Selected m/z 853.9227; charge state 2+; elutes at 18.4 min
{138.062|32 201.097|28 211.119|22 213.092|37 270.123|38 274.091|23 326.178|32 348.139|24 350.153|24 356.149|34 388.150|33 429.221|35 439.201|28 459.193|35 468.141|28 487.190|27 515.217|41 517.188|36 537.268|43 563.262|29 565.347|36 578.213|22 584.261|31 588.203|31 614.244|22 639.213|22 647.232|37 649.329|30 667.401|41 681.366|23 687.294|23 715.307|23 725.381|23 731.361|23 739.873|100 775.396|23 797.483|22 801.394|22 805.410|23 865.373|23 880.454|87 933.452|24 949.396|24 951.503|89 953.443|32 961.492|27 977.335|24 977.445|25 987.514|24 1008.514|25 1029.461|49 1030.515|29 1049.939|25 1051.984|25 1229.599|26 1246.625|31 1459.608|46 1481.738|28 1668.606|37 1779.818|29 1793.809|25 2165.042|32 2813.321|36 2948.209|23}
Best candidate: DLPGSNTAAPVQETLHG, 90%
PTMs: none
Precursor mass error: +2.2 ppm
Share of listed intensity explained: 21%
Bonds covered: 6 of 16
Order not shown by the fragments: D1-L2, G4-N6, T7-A8, P10-L15, H16-G17
Fragment matches:
{138.062|32(unknown) 201.097|28(unknown) 211.119|22(unknown) 213.092|37(y2) 270.123|38(unknown) 274.091|23(unknown) 326.178|32(b3) 348.139|24(unknown) 350.153|24(unknown) 356.149|34(unknown) 388.150|33(unknown) 429.221|35(unknown) 439.201|28(unknown) 459.193|35(unknown) 468.141|28(unknown) 487.190|27(unknown) 515.217|41(unknown) 517.188|36(unknown) 537.268|43(unknown) 563.262|29(unknown) 565.347|36(unknown) 578.213|22(unknown) 584.261|31(b6) 588.203|31(unknown) 614.244|22(unknown) 639.213|22(unknown) 647.232|37(unknown) 649.329|30(unknown) 667.401|41(unknown) 681.366|23(unknown) 687.294|23(unknown) 715.307|23(unknown) 725.381|23(unknown) 731.361|23(y15-NH3++) 739.873|100(y15++) 775.396|23(unknown) 797.483|22(unknown) 801.394|22(unknown) 805.410|23(unknown) 865.373|23(unknown) 880.454|87(y8) 933.452|24(y9-H2O) 949.396|24(unknown) 951.503|89(y9) 953.443|32(unknown) 961.492|27(unknown) 977.335|24(unknown) 977.445|25(unknown) 987.514|24(unknown) 1008.514|25(unknown) 1029.461|49(unknown) 1030.515|29(unknown) 1049.939|25(unknown) 1051.984|25(unknown) 1229.599|26(unknown) 1246.625|31(unknown) 1459.608|46(unknown) 1481.738|28(unknown) 1668.606|37(unknown) 1779.818|29(unknown) 1793.809|25(unknown) 2165.042|32(unknown) 2813.321|36(unknown) 2948.209|23(unknown)}

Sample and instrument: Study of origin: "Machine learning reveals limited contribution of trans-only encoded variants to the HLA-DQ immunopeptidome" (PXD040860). The biological material was derived from Homo sapiens. Experimental condition: run type: fraction series; strain: IHW09031; material: HLA-homozygous B lymphoblastoid cells; medium: RPMI with 15% fetal bovine serum and sodium pyruvate; extract: HLA-DQ-bound peptides (SPVL3 antibody affinity eluate); fraction: RP-HPLC fraction 19. No enzymatic digestion preceded the measurement of these peptides. Source instrument: TripleTOF 5600.